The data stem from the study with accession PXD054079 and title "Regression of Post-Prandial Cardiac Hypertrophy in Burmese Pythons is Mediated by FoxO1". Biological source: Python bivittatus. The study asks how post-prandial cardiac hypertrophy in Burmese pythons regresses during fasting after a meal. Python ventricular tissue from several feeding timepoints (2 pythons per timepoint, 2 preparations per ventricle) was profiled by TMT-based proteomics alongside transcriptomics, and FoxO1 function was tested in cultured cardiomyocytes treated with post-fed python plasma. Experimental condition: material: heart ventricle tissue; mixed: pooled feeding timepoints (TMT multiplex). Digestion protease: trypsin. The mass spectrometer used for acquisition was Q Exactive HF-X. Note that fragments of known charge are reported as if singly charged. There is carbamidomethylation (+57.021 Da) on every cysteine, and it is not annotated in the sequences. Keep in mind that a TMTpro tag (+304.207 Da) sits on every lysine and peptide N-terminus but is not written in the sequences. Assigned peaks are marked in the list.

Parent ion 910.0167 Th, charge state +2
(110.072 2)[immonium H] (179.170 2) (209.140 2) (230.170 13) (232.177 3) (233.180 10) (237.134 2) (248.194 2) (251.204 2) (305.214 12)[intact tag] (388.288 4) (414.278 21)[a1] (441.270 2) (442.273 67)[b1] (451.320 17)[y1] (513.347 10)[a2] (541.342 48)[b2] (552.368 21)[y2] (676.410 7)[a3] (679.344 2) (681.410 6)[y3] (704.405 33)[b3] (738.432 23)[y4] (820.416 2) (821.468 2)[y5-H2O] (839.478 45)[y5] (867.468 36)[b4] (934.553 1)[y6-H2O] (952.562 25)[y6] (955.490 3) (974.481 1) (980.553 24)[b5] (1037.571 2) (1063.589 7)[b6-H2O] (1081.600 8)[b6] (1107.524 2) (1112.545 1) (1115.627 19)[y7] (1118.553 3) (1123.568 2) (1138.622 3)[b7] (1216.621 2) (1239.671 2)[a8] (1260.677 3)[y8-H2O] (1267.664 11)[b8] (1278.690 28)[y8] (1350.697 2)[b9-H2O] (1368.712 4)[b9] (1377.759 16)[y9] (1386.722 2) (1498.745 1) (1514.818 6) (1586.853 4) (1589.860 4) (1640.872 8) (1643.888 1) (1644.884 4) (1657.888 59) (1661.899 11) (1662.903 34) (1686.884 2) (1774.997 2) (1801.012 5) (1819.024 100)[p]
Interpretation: HVYYITGETK 99%
Modifications: only the fixed ones
Molecular formula: C72[13C]14H133N15[15N]4O23
Monoisotopic mass: 1818.0173 Da
Mass error: +0.9 ppm
Intensity explained: 75%
Bonds covered: 9 of 9
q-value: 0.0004
Protein: Heat shock protein HSP 90-alpha (HSP90AA1, A0A9F2WCM8)
Residues: 486-495
Residues the ladder does not order: none